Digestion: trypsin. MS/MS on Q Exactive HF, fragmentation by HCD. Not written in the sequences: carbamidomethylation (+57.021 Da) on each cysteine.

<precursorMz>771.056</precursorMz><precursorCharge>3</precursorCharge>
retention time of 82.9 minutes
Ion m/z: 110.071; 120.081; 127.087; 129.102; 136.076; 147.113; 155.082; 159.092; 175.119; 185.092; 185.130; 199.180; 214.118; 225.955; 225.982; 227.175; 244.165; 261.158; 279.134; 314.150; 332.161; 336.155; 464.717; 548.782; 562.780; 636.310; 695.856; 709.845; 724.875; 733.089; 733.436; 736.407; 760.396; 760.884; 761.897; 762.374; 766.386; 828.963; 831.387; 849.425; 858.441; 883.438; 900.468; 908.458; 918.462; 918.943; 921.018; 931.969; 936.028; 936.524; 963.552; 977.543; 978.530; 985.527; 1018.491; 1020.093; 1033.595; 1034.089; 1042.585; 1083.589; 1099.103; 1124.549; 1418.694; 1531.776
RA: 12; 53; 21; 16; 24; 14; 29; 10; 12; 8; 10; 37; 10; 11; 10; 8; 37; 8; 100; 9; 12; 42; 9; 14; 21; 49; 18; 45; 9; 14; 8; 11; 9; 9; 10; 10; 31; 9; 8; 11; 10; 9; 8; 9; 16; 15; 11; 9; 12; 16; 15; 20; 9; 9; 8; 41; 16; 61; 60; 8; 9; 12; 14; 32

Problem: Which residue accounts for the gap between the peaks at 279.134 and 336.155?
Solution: The peaks are 57.021 apart, matching glycine (G) with residue mass 57.021.

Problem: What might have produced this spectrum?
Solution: VADHVHDGPPVFFLPSFLGPY (confidence 99%)

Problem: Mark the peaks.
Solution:
* 110.071 = immonium H
* 120.081 = immonium F
* 127.087 = int GP-CO
* 136.076 = immonium Y
* 155.082 = int GP
* 185.092 = int PS
* 261.158 = int FL
* 279.134 = y2
* 314.150 = int PSF-H2O
* 332.161 = int PSF
* 336.155 = y3
* 464.717 = b9++
* 562.780 = b11++
* 636.310 = b12++
* 709.845 = b13++
* 762.374 = y7-H2O
* 766.386 = b14++
* 831.387 = b8
* 849.425 = b16-H2O++
* 858.441 = b16++
* 931.969 = b17++
* 1124.549 = b11
* 1418.694 = b13
* 1531.776 = b14

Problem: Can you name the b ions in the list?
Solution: b8, b9, b11, b12, b13, b14, b16 and b17.

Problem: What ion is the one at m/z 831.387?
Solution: It is b8 at m/z 831.387: the first 8 residues (VADHVHDG), charge 1+.

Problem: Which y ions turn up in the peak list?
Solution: y2 and y3.

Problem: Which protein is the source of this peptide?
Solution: Clusterin (clu, A0A2U9CUD8), residues 203 to 223; number of other genes with the same peptide: 1.